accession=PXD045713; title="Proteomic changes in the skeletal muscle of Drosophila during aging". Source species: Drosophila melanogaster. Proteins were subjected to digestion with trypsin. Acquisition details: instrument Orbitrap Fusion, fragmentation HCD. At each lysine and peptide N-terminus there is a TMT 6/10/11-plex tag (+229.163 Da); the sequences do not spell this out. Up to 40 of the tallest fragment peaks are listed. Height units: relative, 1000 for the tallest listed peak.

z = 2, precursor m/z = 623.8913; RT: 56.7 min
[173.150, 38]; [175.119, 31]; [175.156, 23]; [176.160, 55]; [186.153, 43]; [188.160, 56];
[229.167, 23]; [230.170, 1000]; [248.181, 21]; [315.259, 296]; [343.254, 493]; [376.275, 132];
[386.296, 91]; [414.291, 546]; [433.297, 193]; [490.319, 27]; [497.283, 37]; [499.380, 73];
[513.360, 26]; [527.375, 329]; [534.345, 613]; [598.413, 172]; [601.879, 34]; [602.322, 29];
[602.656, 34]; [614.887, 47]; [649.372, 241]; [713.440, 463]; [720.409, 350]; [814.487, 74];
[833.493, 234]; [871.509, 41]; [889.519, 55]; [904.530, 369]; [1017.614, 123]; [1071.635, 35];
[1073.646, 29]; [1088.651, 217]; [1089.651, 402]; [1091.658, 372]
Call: LALADTGK (prob. 99%)
Modifications: only the fixed ones
Molecular formula: C50[13C]8H101N11[15N]2O16
Calculated mass: 1245.7698 Da
Precursor error: -1.4 ppm
Share of listed intensity explained: 77%
Bonds covered: 7 of 7
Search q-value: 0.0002
Taxon: Drosophila melanogaster
Order taken from the database: none
Identified fragments: 376.275 -> y1; 433.297 -> y2; 534.345 -> y3; 649.372 -> y4; 720.409 -> y5; 833.493 -> y6; 904.530 -> y7; 343.254 -> b1; 414.291 -> b2; 527.375 -> b3; 598.413 -> b4; 713.440 -> b5; 814.487 -> b6; 871.509 -> b7; 315.259 -> a1; 386.296 -> a2; 499.380 -> a3; 614.887 -> precursor-H2O^2; 230.170 -> cleaved tag